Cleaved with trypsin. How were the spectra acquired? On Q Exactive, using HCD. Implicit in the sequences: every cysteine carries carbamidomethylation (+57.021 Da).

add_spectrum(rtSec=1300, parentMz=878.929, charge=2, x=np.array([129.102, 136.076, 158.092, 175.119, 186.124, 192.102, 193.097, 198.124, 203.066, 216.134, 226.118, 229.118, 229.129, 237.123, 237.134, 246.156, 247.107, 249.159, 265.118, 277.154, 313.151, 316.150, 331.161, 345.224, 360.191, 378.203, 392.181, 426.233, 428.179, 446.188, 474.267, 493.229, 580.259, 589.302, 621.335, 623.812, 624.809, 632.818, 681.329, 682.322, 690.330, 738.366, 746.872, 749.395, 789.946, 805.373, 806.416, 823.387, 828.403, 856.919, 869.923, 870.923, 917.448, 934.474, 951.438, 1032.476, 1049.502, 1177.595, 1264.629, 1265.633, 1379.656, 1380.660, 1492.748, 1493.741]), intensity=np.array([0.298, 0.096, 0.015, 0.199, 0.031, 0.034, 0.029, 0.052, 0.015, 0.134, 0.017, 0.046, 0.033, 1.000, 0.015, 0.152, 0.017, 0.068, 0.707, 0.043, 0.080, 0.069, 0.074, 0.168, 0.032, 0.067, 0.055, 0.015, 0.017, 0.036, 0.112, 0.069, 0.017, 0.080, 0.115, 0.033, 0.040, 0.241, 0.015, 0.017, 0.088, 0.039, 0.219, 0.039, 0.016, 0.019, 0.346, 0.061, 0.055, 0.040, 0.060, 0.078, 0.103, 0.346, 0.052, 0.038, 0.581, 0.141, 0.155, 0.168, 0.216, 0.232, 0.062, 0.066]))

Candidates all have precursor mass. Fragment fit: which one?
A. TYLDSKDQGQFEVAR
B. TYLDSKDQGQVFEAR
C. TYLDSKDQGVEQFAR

Option A, TYLDSKDQGQFEVAR.

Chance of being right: 0.99
Identified fragments:
  136.076 immonium Y
  158.092 y_1-NH3
  175.119 y_1
  198.124 int(SK-H2O)
  203.066 int(DS)
  216.134 int(SK)
  229.118 int(LD)
  229.129 y_2-NH3
  237.123 a_2
  246.156 y_2
  247.107 b_2-H2O
  249.159 int(YL-CO)
  265.118 b_2
  277.154 int(YL)
  313.151 int(DSK-H2O)
  316.150 int(LDS)
  331.161 int(DSK)
  345.224 y_3
  360.191 b_3-H2O
  378.203 b_3
  392.181 int(YLD)
  446.188 int(DSKD)
  474.267 y_4
  493.229 b_4
  580.259 b_5
  589.302 y_10^2
  621.335 y_5
  623.812 y_11-H2O^2
  632.818 y_11^2
  681.329 y_12-H2O^2
  690.330 y_12^2
  738.366 y_13-NH3^2
  746.872 y_13^2
  749.395 y_6
  805.373 b_7-H2O
  806.416 y_7
  823.387 b_7
  828.403 y_14^2
  869.923 precursor-H2O^2
  917.448 y_8-NH3
  934.474 y_8
  951.438 b_8
  1032.476 y_9-NH3
  1049.502 y_9
  1177.595 y_10
  1264.629 y_11
  1265.633 y_11 M+1
  1379.656 y_12
  1380.660 y_12 M+1
  1492.748 y_13
  1493.741 y_13 M+1